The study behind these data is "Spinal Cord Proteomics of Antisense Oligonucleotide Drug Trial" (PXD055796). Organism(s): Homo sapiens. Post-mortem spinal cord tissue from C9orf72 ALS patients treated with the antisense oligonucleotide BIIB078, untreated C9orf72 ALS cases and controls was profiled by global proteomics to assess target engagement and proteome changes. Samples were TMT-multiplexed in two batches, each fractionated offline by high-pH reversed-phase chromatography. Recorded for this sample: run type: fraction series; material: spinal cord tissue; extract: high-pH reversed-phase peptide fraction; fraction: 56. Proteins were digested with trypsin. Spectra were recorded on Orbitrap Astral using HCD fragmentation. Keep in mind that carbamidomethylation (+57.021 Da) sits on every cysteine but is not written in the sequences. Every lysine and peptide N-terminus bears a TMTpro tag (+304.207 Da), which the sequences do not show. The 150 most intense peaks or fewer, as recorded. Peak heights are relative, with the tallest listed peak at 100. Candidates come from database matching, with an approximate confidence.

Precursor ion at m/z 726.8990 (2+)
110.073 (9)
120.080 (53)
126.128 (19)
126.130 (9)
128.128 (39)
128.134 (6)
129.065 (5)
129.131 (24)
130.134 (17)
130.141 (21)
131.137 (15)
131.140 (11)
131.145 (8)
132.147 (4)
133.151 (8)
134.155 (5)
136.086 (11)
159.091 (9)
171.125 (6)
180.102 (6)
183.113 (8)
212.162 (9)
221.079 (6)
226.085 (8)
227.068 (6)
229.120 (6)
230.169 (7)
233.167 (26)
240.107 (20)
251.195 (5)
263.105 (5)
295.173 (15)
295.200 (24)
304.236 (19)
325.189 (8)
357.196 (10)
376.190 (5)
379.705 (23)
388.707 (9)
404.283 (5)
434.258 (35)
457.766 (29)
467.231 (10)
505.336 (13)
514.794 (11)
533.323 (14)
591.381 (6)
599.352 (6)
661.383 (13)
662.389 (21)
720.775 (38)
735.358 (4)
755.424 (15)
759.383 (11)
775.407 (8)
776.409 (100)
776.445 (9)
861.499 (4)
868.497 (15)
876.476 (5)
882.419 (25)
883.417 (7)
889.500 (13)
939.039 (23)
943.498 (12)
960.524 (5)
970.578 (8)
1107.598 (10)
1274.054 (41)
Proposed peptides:
#1 EVQDLAFLDV (near certain)
Formula: C60[13C]7H106N12[15N]2O21
Calculated mass: 1451.7833 Da
Precursor mass error: +0.1 ppm
Cleavages seen: 7 of 9
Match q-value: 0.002
Precursor neutral mass: 1451.783 Da
Cleavage: one end was not made by the enzyme
Stretches of unproven order: L8-V10
Fragment matches: 120.080 [imm F] | 126.128 [reporter ion] | 126.130 [reporter ion] | 128.128 [reporter ion] | 128.134 [reporter ion] | 129.131 [reporter ion] | 130.134 [reporter ion] | 130.141 [reporter ion] | 131.137 [reporter ion] | 131.140 [reporter ion] | 131.145 [reporter ion] | 132.147 [reporter ion] | 133.151 [reporter ion] | 134.155 [reporter ion] | 434.258 [b1] | 505.336 [a2] | 533.323 [b2] | 661.383 [b3] | 759.383 [b4-NH3] | 776.409 [b4] | 861.499 [a5] | 889.500 [b5] | 943.498 [b6-NH3] | 960.524 [b6] | 1107.598 [b7]